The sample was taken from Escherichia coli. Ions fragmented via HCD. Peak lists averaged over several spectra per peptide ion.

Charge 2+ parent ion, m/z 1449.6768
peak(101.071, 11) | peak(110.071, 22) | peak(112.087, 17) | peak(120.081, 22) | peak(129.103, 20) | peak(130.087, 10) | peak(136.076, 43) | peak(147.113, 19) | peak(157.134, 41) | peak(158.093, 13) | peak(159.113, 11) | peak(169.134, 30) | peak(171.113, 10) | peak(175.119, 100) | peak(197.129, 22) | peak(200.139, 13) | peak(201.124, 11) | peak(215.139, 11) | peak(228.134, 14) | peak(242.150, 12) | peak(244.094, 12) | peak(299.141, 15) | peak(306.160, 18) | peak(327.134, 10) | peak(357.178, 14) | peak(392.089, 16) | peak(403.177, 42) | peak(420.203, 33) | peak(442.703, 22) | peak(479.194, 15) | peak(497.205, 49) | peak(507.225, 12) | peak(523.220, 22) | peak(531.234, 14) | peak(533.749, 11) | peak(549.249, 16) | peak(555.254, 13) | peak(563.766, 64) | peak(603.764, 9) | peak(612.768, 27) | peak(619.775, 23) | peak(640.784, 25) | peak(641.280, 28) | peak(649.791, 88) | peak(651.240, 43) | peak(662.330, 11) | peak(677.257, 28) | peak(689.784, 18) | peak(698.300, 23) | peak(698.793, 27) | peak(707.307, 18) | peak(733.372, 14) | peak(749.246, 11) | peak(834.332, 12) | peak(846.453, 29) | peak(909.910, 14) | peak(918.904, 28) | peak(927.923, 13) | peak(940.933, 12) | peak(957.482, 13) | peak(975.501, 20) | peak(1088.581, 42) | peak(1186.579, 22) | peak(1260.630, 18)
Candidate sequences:
1) TGAGMM[Oxidation]DCKKALTEANGDIELAIENMR: 45%
2) TGAGM[Oxidation]MDCKKALTEANGDIELAIENMR: 45%
Source protein: Elongation factor Ts (tsf, P0A6P1)
Residues: 16-42
Peak annotations under the best match: 175.119 -> y1 | 306.160 -> y2 | 420.203 -> y3 | 549.249 -> y4 | 662.330 -> y5 | 733.372 -> y6 | 846.453 -> y7 | 975.501 -> y8 | 1088.581 -> y9 | 1260.630 -> y11 | 158.093 -> y1-NH3 | 403.177 -> y3-NH3 | 531.234 -> y4-H2O | 957.482 -> y8-H2O | 1186.579 -> y10-NH3 | 357.178 -> internal-IEN | 112.087 -> immonium R-NH3